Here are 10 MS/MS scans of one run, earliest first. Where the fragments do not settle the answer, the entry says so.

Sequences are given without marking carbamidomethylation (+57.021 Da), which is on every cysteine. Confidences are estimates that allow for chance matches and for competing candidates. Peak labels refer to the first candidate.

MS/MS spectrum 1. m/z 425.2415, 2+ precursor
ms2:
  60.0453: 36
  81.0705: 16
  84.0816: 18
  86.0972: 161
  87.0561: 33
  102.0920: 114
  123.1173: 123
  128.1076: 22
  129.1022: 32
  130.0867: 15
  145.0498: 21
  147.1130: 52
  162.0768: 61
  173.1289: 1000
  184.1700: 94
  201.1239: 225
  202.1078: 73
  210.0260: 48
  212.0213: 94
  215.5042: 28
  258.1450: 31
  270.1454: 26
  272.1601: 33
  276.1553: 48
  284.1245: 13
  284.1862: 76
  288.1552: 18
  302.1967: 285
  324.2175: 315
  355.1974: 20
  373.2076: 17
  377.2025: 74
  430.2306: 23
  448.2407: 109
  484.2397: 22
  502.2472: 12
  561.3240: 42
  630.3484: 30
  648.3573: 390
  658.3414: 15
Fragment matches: 173.1289 is a2, 648.3573 is y6, 201.1239 is b2, 86.0972 is imm. L/I, 448.2407 is y4, 377.2025 is y3, 147.1130 is y1, 276.1553 is y2, 561.3240 is y5, 60.0453 is a1, 272.1601 is y5-H2O^2+, 129.1022 is y1-H2O, 258.1450 is y2-H2O, 630.3484 is y6-H2O, 270.1454 is b3-H2O, 430.2306 is y4-H2O, 84.0816 is imm. K-NH3, 288.1552 is b3, 373.2076 is internal SLAT, 130.0867 is y1-NH3
Peptide call: SLSLATEK at M+1
ID confidence: 99%
Calculated monoisotopic mass: 847.4651 Da; Neutral mass: 848.468 Da (M+1 peak); Residues whose order the peaks leave open: S1-L2

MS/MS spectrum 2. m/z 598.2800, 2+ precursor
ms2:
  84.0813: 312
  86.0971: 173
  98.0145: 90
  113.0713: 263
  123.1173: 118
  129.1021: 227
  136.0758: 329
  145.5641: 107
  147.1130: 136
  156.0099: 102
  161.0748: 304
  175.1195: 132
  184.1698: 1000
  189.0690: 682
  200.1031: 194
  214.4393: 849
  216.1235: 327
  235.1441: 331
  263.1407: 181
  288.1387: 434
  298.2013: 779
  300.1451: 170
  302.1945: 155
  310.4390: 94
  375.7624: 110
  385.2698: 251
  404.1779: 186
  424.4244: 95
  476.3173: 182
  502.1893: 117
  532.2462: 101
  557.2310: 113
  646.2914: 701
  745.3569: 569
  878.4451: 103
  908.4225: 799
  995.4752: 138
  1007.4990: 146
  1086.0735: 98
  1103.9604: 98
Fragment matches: 908.4225 is y7, 646.2914 is y5, 189.0690 is b2, 745.3569 is y6, 288.1387 is b3, 136.0758 is imm. Y, 161.0748 is a2, 1007.4990 is y8, 532.2462 is y4
Peptide call: GMVYVNQNRD
ID confidence: 99%
Calculated monoisotopic mass: 1194.5452 Da; Neutral mass: 1194.545 Da; Cleavage: one end was not made by the enzyme; Residues whose order the peaks leave open: G1-M2, Q7-D10

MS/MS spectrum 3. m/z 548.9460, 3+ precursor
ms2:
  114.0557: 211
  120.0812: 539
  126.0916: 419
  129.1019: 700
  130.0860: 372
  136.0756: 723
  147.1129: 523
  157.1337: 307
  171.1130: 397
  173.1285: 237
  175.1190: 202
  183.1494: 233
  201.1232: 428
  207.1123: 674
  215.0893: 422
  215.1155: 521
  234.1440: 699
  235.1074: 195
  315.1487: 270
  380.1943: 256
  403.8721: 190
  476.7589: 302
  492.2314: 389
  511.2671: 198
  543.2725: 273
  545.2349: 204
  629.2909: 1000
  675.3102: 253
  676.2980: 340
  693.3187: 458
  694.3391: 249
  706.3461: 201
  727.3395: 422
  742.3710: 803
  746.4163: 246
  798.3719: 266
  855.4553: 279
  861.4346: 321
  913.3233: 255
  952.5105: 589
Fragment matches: 629.2909 is y5, 742.3710 is y6, 129.1019 is y1-H2O, 234.1440 is y2, 207.1123 is internal SF-CO, 952.5105 is y8, 120.0812 is imm. F, 147.1129 is y1, 693.3187 is b6, 171.1130 is b1, 492.2314 is y4, 130.0860 is y1-NH3, 676.2980 is b6-NH3, 476.7589 is y8^2+, 855.4553 is y7, 543.2725 is parent-NH3^3+, 315.1487 is y5^2+, 380.1943 is internal LHE, 675.3102 is b6-H2O, 694.3391 is y12^2+, 706.3461 is b12^2+, 511.2671 is y9-H2O^2+, 235.1074 is internal SF
Peptide call: [Acetyl]-KSFNSSPILHEESK
ID confidence: 90%
Calculated monoisotopic mass: 1643.8155 Da; Neutral mass: 1643.816 Da; Residues whose order the peaks leave open: F3-S6

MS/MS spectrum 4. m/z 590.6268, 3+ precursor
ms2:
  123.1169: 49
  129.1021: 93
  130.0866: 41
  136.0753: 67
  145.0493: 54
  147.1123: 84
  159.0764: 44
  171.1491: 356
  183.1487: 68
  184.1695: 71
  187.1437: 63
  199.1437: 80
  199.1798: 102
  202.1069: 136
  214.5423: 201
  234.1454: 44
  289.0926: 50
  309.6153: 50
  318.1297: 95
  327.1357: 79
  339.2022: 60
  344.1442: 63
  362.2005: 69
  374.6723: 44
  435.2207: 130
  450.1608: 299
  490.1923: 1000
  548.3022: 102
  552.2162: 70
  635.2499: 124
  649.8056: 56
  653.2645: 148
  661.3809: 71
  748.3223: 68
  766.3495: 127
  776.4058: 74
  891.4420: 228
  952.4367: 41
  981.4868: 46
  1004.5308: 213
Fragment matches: 891.4420 is y8, 1004.5308 is y9, 653.2645 is b6, 435.2207 is y4, 766.3495 is b7, 635.2499 is b6-H2O, 548.3022 is y5, 318.1297 is b6-H2O^2+, 129.1021 is y1-H2O, 147.1123 is y1, 327.1357 is b6^2+, 776.4058 is y7, 661.3809 is y6, 552.2162 is b5, 344.1442 is internal LN[Deamidated]D, 374.6723 is b7-H2O^2+, 234.1454 is y2, 130.0866 is y1-NH3
Peptide call: GHDNQTILN[Deamidated]DILSNSK
ID confidence: 90%
Calculated monoisotopic mass: 1768.8592 Da; Neutral mass: 1768.859 Da; Residues whose order the peaks leave open: G1-Q5, S13-N14

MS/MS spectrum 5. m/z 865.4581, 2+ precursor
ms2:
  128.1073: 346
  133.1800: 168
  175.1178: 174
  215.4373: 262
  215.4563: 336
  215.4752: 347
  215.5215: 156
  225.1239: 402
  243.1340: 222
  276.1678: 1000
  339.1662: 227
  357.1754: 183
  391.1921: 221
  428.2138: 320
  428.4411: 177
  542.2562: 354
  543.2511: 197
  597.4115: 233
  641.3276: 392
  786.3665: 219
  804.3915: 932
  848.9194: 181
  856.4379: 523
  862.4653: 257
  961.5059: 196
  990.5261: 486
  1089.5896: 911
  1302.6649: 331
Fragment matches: 276.1678 is y2, 1089.5896 is y9, 856.4379 is parent-H2O^2+, 990.5261 is y8, 225.1239 is b2-H2O, 641.3276 is b6, 542.2562 is b5, 128.1073 is a1, 428.2138 is b4, 862.4653 is y7, 339.1662 is b3-H2O, 243.1340 is b2, 391.1921 is y3, 357.1754 is b3, 175.1178 is y1
Peptide call: [Acetyl]-LSNANVVQETLKDTR
ID confidence: 90%
Calculated monoisotopic mass: 1728.9006 Da; Neutral mass: 1728.902 Da; Residues whose order the peaks leave open: L1-S2, E9-K12

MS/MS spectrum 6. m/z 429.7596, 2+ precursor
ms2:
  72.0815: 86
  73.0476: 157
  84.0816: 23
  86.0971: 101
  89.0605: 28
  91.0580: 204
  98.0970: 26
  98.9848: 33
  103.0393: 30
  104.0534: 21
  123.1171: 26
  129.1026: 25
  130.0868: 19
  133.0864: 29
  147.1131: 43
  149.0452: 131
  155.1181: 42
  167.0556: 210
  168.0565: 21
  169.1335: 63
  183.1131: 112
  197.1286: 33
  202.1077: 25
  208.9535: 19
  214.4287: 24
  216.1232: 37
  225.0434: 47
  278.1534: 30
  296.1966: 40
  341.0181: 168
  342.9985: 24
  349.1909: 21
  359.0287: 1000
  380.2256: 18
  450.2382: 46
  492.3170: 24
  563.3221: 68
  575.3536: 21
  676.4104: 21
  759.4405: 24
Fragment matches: no ion series assigned
Peptide call: unknown
Neutral mass: 857.505 Da

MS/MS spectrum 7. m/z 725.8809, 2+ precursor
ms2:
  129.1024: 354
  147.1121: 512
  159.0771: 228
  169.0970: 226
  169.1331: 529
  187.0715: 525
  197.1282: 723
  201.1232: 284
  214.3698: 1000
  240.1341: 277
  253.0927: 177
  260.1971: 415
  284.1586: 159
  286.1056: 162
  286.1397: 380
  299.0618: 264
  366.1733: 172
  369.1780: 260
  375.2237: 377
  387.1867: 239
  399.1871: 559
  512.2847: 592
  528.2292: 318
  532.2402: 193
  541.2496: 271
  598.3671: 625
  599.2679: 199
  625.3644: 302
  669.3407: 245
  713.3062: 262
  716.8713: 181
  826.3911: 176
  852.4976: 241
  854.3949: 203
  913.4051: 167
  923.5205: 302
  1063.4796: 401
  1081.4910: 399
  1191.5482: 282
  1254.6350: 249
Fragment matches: 197.1282 is b2, 512.2847 is y4, 399.1871 is b4, 169.1331 is a2, 147.1121 is y1, 260.1971 is y2, 375.2237 is y3, 129.1024 is y1-H2O, 528.2292 is b5, 625.3644 is y5, 923.5205 is y8, 1191.5482 is b11, 713.3062 is b7, 1254.6350 is y11, 852.4976 is y7, 599.2679 is b6, 716.8713 is parent-H2O^2+, 253.0927 is internal HD, 826.3911 is b8, 284.1586 is b3
Peptide call: [Delta:H(2)C(2)]-LGSDEANILHDIK
ID confidence: 75%
Other possibilities: something unlisted (25%)
Neutral mass: 1449.747 Da

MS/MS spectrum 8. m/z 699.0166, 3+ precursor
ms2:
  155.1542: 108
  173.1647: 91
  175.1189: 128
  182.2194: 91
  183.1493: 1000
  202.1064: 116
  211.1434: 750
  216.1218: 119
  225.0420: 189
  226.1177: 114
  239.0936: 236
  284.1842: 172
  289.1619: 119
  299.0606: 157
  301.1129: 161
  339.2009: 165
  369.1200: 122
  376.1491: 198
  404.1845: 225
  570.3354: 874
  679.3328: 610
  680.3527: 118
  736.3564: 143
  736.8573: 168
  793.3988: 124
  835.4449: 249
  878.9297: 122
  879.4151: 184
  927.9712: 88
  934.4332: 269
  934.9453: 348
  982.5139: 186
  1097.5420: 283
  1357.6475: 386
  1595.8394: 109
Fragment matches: 183.1493 is a2, 570.3354 is y5, 211.1434 is b2, 679.3328 is y11^2+, 1357.6475 is y11, 1097.5420 is y9, 934.4332 is y16-NH3^2+, 376.1491 is internal PYD, 982.5139 is y8, 736.8573 is y12^2+ M+1, 339.2009 is b3, 301.1129 is internal QGD, 736.3564 is y12^2+, 175.1189 is y1, 878.9297 is y15^2+, 289.1619 is y2, 226.1177 is internal QP
Peptide call: [Delta:H(2)C(2)]-IAQGDLNPYDFHQPLANR
ID confidence: 85%
Other possibilities: something unlisted (15%)
Calculated monoisotopic mass: 2094.0283 Da; Neutral mass: 2094.028 Da; Residues whose order the peaks leave open: I1-A2, G4-L6, P8-Y9, F11-Q13, P14-A16

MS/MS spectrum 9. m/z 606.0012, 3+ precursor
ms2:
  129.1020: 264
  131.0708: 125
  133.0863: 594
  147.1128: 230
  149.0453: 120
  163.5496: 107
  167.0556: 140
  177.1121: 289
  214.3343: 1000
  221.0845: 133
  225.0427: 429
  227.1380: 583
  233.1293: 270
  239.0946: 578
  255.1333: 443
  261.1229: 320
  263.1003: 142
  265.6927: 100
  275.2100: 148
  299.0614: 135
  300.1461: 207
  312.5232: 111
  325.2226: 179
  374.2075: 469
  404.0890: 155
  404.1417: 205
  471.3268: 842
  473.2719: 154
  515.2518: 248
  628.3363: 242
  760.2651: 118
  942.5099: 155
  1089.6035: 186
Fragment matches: 471.3268 is y4, 227.1380 is a2, 374.2075 is internal PYL, 255.1333 is b2, 129.1020 is y1-H2O, 515.2518 is b4, 628.3363 is b5, 147.1128 is y1, 1089.6035 is y10, 325.2226 is internal PVK, 942.5099 is y9, 275.2100 is y2
Peptide call: [Delta:H(2)C(2)]-VEPYLVFDGDAIPVKK
ID confidence: 85%
Other possibilities: something unlisted (15%)
Calculated monoisotopic mass: 1814.9818 Da; Neutral mass: 1814.982 Da; Residues whose order the peaks leave open: V1-E2, P3-Y4, D8-I12, P13-V14

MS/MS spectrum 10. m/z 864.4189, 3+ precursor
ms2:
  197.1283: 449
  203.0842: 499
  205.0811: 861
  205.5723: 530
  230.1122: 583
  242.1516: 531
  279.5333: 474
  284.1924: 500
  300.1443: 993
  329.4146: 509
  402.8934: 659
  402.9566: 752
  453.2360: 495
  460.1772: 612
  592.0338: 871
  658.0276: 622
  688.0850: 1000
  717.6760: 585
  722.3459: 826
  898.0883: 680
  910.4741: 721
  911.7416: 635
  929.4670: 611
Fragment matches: no ion series assigned
Peptide call: not identified
Neutral mass: 2590.235 Da

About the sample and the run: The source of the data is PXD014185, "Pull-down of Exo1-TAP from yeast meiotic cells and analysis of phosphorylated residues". Organism of origin: Saccharomyces cerevisiae. The sample: strain: VBD2070; material: meiotic cells; genotype: ndt80 deletion, Exo1-TAP, inducible CDC5; treatment: CDC5 induction; time: 8 h 15 min in meiosis (1 h 15 min after CDC5 induction); medium: sporulation medium; extract: Exo1-TAP pull-down, excised gel band. Proteolytic enzyme: trypsin. Acquisition details: instrument Q Exactive HF-X, fragmentation HCD.